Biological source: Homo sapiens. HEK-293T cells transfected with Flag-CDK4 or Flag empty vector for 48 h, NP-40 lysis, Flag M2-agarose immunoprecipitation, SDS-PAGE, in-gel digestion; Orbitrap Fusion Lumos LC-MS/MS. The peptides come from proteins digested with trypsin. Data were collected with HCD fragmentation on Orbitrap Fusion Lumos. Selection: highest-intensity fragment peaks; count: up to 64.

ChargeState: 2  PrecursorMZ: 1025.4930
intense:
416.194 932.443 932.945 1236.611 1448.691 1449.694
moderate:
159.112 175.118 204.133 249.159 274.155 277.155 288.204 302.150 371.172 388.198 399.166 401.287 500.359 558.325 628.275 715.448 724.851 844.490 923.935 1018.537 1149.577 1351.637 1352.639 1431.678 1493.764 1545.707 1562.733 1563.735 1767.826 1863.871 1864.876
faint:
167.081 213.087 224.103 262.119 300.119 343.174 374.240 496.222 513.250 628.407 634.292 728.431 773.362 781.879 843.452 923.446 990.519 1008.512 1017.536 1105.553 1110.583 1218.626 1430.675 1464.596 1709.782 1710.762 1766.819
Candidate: SVPGFNPDSMC(pam)ESQVIIR - 0.90
Calculated mass: 2048.9659 Da
Intensity explained: 83%
Residues the ladder does not order: S1-V2, G4-F5, S13-Q14
Fragment ions: 175.118 [y1], 288.204 [y2], 401.287 [y3], 500.359 [y4], 715.448 [y6], 844.490 [y7], 1018.537 [y8], 1149.577 [y9], 1236.611 [y10], 1351.637 [y11], 1448.691 [y12], 724.851 [y12(2+)], 1562.733 [y13], 1766.819 [y15], 1863.871 [y16], 932.443 [y16(2+)], 1430.675 [y12-H2O], 1545.707 [y13-NH3], 773.362 [y13-NH3(2+)], 923.935 [y16-NH3(2+)], 159.112 [a2], 213.087 [internal PD], 262.119 [internal FN], 300.119 [internal PDS], 302.150 [internal PGF], 416.194 [internal PGFN], 513.250 [internal PGFNP], 628.275 [internal PGFNPD], 932.945 [y16(2+) isotope], 1352.639 [y11 isotope], 1431.678 [y12-H2O isotope], 1449.694 [y12 isotope], 1563.735 [y13 isotope], 1767.826 [y15 isotope], 1864.876 [y16 isotope]